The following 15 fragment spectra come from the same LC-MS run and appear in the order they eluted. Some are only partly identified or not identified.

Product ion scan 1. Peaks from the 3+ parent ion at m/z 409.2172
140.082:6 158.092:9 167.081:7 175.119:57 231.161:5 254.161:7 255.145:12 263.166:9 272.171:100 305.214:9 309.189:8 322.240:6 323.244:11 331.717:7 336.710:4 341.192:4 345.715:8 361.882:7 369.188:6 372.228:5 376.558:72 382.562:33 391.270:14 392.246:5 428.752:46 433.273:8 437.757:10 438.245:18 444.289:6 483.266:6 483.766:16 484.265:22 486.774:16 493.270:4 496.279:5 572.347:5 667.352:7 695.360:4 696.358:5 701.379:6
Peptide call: (tmtpro)-RQTPS(ph)PR
Match probability: 99%
Neutral mass: 1224.630 Da
Fragment matches: 158.092 -> y_1-17; 175.119 -> y_1; 231.161 -> b_1^2+; 254.161 -> y_2-18; 255.145 -> y_2-17; 272.171 -> y_2; 305.214 -> tag ion; 336.710 -> b_3-18^2+; 341.192 -> y_3-98; 345.715 -> b_3^2+; 376.558 -> precursor-98^3+; 428.752 -> b_5-98^2+; 438.245 -> y_4-98; 572.347 -> b_2-17; 667.352 -> y_6-98

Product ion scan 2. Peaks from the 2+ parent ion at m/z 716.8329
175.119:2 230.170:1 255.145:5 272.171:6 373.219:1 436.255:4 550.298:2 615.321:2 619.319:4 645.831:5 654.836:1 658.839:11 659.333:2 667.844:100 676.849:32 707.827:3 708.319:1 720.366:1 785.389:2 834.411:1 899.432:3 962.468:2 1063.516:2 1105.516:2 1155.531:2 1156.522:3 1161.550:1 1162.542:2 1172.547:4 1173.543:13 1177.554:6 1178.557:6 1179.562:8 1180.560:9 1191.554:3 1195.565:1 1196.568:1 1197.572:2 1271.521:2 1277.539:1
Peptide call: (tmtpro)-MNS(ph)TGGQTPR
Match probability: 80%
Competing matches: (tmtpro)-MNST(ph)GGQTPR, probability 20%
The peaks do not settle the modification site.
Neutral mass: 1431.651 Da
Fragment matches, assuming the first: 175.119 -> y_1; 255.145 -> y_2-17; 272.171 -> y_2; 373.219 -> y_3; 436.255 -> b_1; 550.298 -> b_2; 615.321 -> y_6; 619.319 -> b_3-98; 667.844 -> precursor-98^2+; 707.827 -> precursor-18^2+; 708.319 -> precursor-17^2+; 720.366 -> b_4-98; 785.389 -> y_8-98; 834.411 -> b_6-98; 899.432 -> y_9-98; 962.468 -> b_7-98; 1063.516 -> b_8-98

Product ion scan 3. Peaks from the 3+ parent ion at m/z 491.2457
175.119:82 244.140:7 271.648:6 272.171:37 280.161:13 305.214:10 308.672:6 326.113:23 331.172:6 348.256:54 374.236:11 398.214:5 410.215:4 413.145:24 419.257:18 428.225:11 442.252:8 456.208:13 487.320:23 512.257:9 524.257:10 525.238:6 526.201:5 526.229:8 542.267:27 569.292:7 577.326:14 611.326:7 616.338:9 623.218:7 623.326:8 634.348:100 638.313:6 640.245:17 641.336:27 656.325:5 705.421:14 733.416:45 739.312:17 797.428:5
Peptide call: (tmtpro)-NASGVVNSS(ph)PR
Match probability: 90%
Competing matches: (tmtpro)-NASGVVNS(ph)SPR, probability 5%
The peaks do not settle the modification site.
Neutral mass: 1470.715 Da
Fragment matches, assuming the first: 175.119 -> y_1; 272.171 -> y_2; 305.214 -> tag ion; 419.257 -> b_1; 428.225 -> y_4-98; 526.201 -> y_4; 542.267 -> y_5-98; 577.326 -> b_3; 616.338 -> b_4-18; 623.218 -> y_5-17; 634.348 -> b_4; 640.245 -> y_5; 641.336 -> y_6-98; 705.421 -> a_5; 733.416 -> b_5; 739.312 -> y_6; 797.428 -> y_8-98

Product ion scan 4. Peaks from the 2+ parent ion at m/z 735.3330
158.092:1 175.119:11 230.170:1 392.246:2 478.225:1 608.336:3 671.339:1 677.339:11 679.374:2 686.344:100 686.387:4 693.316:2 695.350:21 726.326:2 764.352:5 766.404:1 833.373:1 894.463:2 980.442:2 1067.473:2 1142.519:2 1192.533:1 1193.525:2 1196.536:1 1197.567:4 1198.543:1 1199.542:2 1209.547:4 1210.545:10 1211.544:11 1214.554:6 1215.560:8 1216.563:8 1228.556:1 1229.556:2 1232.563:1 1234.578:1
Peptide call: (tmtpro)-SFS(ph)ASQSTDR
Match probability: 98%
Neutral mass: 1468.651 Da
Fragment matches: 158.092 -> y_1-17; 175.119 -> y_1; 392.246 -> b_1; 478.225 -> y_4; 608.336 -> b_3-98; 679.374 -> b_4-98; 686.344 -> precursor-98^2+; 693.316 -> y_6; 726.326 -> precursor-18^2+; 764.352 -> y_7; 766.404 -> b_5-98; 833.373 -> y_8-98; 894.463 -> b_6-98; 980.442 -> y_9-98; 1197.567 -> b_9-98

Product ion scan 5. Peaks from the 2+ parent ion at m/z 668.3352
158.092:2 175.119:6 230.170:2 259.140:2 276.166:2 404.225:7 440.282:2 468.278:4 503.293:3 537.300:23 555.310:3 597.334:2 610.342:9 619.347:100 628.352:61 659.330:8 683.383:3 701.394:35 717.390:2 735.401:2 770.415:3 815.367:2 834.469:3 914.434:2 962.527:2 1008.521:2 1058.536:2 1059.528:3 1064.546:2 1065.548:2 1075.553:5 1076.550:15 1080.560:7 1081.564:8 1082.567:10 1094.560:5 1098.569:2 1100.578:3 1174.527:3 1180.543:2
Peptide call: (tmtpro)-YS(ph)PTVQTR
Match probability: 99%
Neutral mass: 1334.656 Da
Fragment matches: 158.092 -> y_1-17; 175.119 -> y_1; 259.140 -> y_2-17; 276.166 -> y_2; 404.225 -> y_3; 440.282 -> a_1; 468.278 -> b_1; 503.293 -> y_4; 537.300 -> b_2-98; 619.347 -> precursor-98^2+; 659.330 -> precursor-18^2+; 683.383 -> y_6-18; 701.394 -> y_6; 735.401 -> b_4-98; 770.415 -> y_7-98; 815.367 -> b_4-18; 834.469 -> b_5-98; 914.434 -> b_5-18; 962.527 -> b_6-98

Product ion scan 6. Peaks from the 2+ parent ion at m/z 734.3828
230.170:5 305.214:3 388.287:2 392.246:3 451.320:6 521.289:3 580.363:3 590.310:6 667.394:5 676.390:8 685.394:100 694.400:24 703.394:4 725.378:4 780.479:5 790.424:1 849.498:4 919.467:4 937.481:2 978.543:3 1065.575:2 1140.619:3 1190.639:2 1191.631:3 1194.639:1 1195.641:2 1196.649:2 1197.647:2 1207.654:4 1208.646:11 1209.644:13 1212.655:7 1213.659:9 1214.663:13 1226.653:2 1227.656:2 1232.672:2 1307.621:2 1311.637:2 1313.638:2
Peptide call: (tmtpro)-SES(ph)LSEK(tmtpro)
Match probability: 99%
Neutral mass: 1466.751 Da
Fragment matches: 305.214 -> tag ion; 392.246 -> b_1; 451.320 -> y_1; 521.289 -> b_2; 580.363 -> y_2; 590.310 -> b_3-98; 667.394 -> y_3; 685.394 -> precursor-98^2+; 703.394 -> b_4-98; 725.378 -> precursor-18^2+; 780.479 -> y_4; 790.424 -> b_5-98; 849.498 -> y_5-98; 919.467 -> b_6-98; 978.543 -> y_6-98

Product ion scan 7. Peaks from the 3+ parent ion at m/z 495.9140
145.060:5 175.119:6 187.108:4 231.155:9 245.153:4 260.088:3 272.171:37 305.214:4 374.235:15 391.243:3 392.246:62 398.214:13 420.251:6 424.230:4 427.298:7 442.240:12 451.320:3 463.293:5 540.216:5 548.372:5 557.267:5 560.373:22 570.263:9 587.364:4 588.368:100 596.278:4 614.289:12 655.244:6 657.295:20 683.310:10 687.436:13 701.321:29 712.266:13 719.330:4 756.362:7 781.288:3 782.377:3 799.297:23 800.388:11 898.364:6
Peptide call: (tmtpro)-SPVVSGDTS(ph)PR
Match probability: 95%
Neutral mass: 1484.720 Da
Fragment matches: 145.060 -> int(SG); 175.119 -> y_1; 187.108 -> int(VS); 260.088 -> int(SGD); 272.171 -> y_2; 305.214 -> tag ion; 392.246 -> b_1; 442.240 -> y_4-98; 540.216 -> y_4; 557.267 -> y_5-98; 560.373 -> a_3; 588.368 -> b_3; 614.289 -> y_6-98; 655.244 -> y_5; 687.436 -> b_4; 701.321 -> y_7-98; 712.266 -> y_6; 781.288 -> y_7-18; 799.297 -> y_7; 800.388 -> y_8-98; 898.364 -> y_8

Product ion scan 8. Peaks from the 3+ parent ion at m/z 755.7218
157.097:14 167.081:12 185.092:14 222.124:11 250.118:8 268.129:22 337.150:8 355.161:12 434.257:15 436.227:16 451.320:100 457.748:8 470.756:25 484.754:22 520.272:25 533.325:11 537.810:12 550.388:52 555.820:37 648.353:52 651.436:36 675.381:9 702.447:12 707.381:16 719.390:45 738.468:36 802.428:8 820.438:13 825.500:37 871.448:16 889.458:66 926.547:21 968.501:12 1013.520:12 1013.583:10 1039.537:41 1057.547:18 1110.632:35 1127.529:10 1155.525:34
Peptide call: (tmtpro)-EVDATS(ph)PAPSTSSTVK(tmtpro)
Match probability: 99%
Neutral mass: 2264.144 Da
Fragment matches: 157.097 -> int(PS-28); 167.081 -> int(PS-18); 185.092 -> int(PS); 434.257 -> b_1; 451.320 -> y_1; 533.325 -> b_2; 550.388 -> y_2; 555.820 -> y_8^2+; 648.353 -> b_3; 651.436 -> y_3; 719.390 -> b_4; 738.468 -> y_4; 802.428 -> b_5-18; 820.438 -> b_5; 825.500 -> y_5; 889.458 -> b_6-98; 926.547 -> y_6; 1013.583 -> y_7; 1057.547 -> b_8-98; 1110.632 -> y_8; 1127.529 -> a_8; 1155.525 -> b_8

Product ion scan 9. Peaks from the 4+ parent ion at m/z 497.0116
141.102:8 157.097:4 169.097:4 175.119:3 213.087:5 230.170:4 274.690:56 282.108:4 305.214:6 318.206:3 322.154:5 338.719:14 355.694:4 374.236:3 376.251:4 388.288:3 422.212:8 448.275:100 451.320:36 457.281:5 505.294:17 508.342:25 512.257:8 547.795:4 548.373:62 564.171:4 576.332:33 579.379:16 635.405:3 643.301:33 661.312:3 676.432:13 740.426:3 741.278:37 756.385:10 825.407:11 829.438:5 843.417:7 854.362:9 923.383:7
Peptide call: (tmtpro)-AEAPSS(ph)PDVAPAGK(tmtpro)
Match probability: 70%
Competing matches: (tmtpro)-AEAPS(ph)SPDVAPAGK(tmtpro), probability 25%
The peaks do not settle the modification site.
Neutral mass: 1984.017 Da
Fragment matches, assuming the first: 305.214 -> tag ion; 338.719 -> y_4^2+; 374.236 -> y_5^2+; 376.251 -> b_1; 451.320 -> y_1; 505.294 -> b_2; 508.342 -> y_2; 564.171 -> int(PSS(ph)PD); 576.332 -> b_3; 579.379 -> y_3; 676.432 -> y_4; 829.438 -> b_6-98

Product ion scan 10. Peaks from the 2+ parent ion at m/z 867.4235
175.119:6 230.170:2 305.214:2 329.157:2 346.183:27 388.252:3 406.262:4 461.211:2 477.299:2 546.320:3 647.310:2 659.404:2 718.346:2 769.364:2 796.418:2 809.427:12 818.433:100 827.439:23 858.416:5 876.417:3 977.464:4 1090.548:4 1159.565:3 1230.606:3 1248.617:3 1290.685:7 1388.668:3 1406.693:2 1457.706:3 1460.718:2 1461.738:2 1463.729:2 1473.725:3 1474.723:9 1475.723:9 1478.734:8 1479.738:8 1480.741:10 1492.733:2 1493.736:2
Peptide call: (tmtpro)-TAS(ph)LTSAASVDGNR
Match probability: 99%
Neutral mass: 1732.832 Da
Fragment matches: 175.119 -> y_1; 305.214 -> tag ion; 329.157 -> y_3-17; 346.183 -> y_3; 406.262 -> b_1; 461.211 -> y_4; 477.299 -> b_2; 546.320 -> b_3-98; 647.310 -> y_6; 659.404 -> b_4-98; 718.346 -> y_7; 818.433 -> precursor-98^2+; 876.417 -> y_9; 977.464 -> y_10; 1090.548 -> y_11; 1159.565 -> y_12-98; 1230.606 -> y_13-98; 1290.685 -> b_11-98; 1388.668 -> b_11; 1461.738 -> b_13-98

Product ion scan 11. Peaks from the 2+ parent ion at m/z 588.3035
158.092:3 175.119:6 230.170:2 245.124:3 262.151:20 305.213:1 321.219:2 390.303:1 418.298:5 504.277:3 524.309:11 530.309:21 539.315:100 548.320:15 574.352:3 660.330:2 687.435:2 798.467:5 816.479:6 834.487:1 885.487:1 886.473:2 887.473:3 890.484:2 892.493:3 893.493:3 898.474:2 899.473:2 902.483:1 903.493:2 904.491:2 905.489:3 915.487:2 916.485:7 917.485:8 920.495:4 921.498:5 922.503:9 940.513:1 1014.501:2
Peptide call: (tmtpro)-ISS(ph)LESR
Match probability: 60%
Competing matches: (tmtpro)-IS(ph)SLESR, probability 40%
The peaks do not settle the modification site.
Neutral mass: 1174.592 Da
Fragment matches, assuming the first: 158.092 -> y_1-17; 175.119 -> y_1; 245.124 -> y_2-17; 262.151 -> y_2; 305.213 -> tag ion; 390.303 -> a_1; 418.298 -> b_1; 504.277 -> y_4; 539.315 -> precursor-98^2+; 574.352 -> b_3-98; 660.330 -> y_6-98; 687.435 -> b_4-98; 816.479 -> b_5-98; 903.493 -> b_6-98

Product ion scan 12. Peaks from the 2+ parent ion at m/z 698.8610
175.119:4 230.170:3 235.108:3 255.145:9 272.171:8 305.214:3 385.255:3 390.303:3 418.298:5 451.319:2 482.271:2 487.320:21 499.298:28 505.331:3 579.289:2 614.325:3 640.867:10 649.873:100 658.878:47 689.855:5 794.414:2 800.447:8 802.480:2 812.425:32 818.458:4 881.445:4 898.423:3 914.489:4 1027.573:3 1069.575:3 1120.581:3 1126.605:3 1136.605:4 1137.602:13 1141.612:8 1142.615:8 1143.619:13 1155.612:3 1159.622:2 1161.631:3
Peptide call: (tmtpro)-LS(ph)PTDNLPR
Match probability: 98%
Neutral mass: 1395.707 Da
Fragment matches: 175.119 -> y_1; 255.145 -> y_2-17; 272.171 -> y_2; 305.214 -> tag ion; 385.255 -> y_3; 390.303 -> a_1; 418.298 -> b_1; 482.271 -> y_4-17; 487.320 -> b_2-98; 499.298 -> y_4; 614.325 -> y_5; 649.873 -> precursor-98^2+; 689.855 -> precursor-18^2+; 794.414 -> y_7-18; 800.447 -> b_5-98; 812.425 -> y_7; 881.445 -> y_8-98; 898.423 -> b_5; 914.489 -> b_6-98; 1027.573 -> b_7-98

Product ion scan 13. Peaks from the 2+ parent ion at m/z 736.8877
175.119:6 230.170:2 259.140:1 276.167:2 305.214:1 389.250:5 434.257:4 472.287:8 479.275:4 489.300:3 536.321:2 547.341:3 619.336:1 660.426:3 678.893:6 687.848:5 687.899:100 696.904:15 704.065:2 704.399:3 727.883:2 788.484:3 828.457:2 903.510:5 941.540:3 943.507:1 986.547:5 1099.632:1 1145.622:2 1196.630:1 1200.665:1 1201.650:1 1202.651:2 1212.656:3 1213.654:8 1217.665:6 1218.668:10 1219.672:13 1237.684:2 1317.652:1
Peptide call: (tmtpro)-ELLQDT(ph)LTR
Match probability: 99%
Neutral mass: 1471.761 Da
Fragment matches: 175.119 -> y_1; 259.140 -> y_2-17; 276.167 -> y_2; 305.214 -> tag ion; 389.250 -> y_3; 434.257 -> b_1; 472.287 -> y_4-98; 547.341 -> b_2; 660.426 -> b_3; 687.899 -> precursor-98^2+; 727.883 -> precursor-18^2+; 788.484 -> b_4; 828.457 -> y_7-98; 903.510 -> b_5; 941.540 -> y_8-98; 986.547 -> b_6-98; 1099.632 -> b_7-98

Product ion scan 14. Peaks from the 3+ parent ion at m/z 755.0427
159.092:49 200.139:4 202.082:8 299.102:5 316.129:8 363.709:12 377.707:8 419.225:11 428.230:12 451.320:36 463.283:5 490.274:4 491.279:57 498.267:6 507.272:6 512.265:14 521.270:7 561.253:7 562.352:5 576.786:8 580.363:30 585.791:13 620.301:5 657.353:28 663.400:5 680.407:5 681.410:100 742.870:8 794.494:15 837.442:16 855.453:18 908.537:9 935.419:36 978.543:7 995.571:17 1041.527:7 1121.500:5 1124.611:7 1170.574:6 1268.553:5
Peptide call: (tmtpro)-GEPS(ph)PTWESNITEK(tmtpro)
Match probability: 99%
Neutral mass: 2262.106 Da
Fragment matches: 159.092 -> imm W; 202.082 -> int(SN); 316.129 -> int(WE); 451.320 -> y_1; 463.283 -> a_2; 491.279 -> b_2; 562.352 -> y_2-18; 580.363 -> y_2; 657.353 -> b_4-98; 663.400 -> y_3-18; 681.410 -> y_3; 794.494 -> y_4; 855.453 -> b_6-98; 908.537 -> y_5; 935.419 -> b_6-18; 978.543 -> y_6-17; 995.571 -> y_6; 1041.527 -> b_7-98; 1121.500 -> b_7-18; 1124.611 -> y_7; 1170.574 -> b_8-98; 1268.553 -> b_8

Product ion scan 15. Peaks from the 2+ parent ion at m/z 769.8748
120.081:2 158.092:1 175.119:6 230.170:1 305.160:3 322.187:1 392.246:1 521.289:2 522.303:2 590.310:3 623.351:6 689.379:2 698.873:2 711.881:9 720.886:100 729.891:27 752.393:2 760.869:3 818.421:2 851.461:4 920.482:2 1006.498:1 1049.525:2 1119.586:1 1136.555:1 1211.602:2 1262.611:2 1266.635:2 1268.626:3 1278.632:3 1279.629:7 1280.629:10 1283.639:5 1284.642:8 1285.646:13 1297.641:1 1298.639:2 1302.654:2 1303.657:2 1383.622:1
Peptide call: (tmtpro)-SES(ph)VETSLFR
Match probability: 99%
Neutral mass: 1537.735 Da
Fragment matches: 120.081 -> imm F; 158.092 -> y_1-17; 175.119 -> y_1; 305.160 -> y_2-17; 322.187 -> y_2; 392.246 -> b_1; 521.289 -> b_2; 522.303 -> y_4; 590.310 -> b_3-98; 623.351 -> y_5; 689.379 -> b_4-98; 720.886 -> precursor-98^2+; 752.393 -> y_6; 760.869 -> precursor-18^2+; 818.421 -> b_5-98; 851.461 -> y_7; 920.482 -> y_8-98; 1006.498 -> b_7-98; 1049.525 -> y_9-98; 1119.586 -> b_8-98

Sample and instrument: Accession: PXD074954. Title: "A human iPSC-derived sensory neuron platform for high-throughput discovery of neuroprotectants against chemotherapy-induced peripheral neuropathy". Species of origin: Homo sapiens. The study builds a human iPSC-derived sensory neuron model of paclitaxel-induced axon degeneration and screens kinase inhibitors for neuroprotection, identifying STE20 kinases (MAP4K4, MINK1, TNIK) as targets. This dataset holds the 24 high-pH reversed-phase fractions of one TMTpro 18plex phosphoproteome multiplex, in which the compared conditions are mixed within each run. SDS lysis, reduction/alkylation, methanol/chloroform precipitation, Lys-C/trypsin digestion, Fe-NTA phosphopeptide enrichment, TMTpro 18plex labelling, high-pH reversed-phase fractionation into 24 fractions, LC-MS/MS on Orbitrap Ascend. Digestion of the proteins employed trypsin. Instrument: Orbitrap Ascend, HCD.